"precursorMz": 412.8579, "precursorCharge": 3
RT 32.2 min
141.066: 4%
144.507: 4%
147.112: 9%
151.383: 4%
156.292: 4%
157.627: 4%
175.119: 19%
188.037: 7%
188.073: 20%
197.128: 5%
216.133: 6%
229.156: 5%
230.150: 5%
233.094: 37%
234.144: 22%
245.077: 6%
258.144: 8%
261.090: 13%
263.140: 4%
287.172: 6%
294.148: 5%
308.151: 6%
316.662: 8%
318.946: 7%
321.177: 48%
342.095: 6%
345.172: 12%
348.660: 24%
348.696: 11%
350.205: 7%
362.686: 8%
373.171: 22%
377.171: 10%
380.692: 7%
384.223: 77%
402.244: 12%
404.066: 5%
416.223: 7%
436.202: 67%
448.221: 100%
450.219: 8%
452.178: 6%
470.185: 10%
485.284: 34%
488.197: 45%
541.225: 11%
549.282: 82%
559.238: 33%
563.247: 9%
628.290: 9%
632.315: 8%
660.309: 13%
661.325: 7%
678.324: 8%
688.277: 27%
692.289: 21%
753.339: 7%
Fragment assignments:
- y1+ +K, 147.112
- y2+ +S, 234.144
- y3+ +S, 321.177
- y4+ +D, 436.202
- y5+ +L, 549.282
- y6+ +E, 678.324
- b2+ +KE, 258.144
- b3+ +D, 373.171
- b4+ +D, 488.197
- b5+ +A, 559.238
- b6+ +E, 688.277
- y2-H2O+, 216.133
- b4-H2O+, 470.185
- b5-H2O+, 541.225
- a2+, 230.150
- a3+, 345.172
- internal ED, 245.077
Putative peptide: KEDDAELDSSK
Probability correct: 0.99
Modified residues: none | Molecular formula: C49H81N13O24 | Explained intensity: 43% | Bonds covered: 9 of 10 | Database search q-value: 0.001 | Measured neutral mass: 1235.552 Da | Stretches of unproven order: K1-E2

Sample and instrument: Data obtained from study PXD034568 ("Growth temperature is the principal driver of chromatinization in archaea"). Sample conditions: organism: Methanomassiliicoccus luminyensis; strain: DSM 25720; material: cells; extract: whole cell extract; time: 10 days growth. Peptides were produced with trypsin as the protease. Tandem mass spectra were obtained on Q Exactive by means of HCD fragmentation.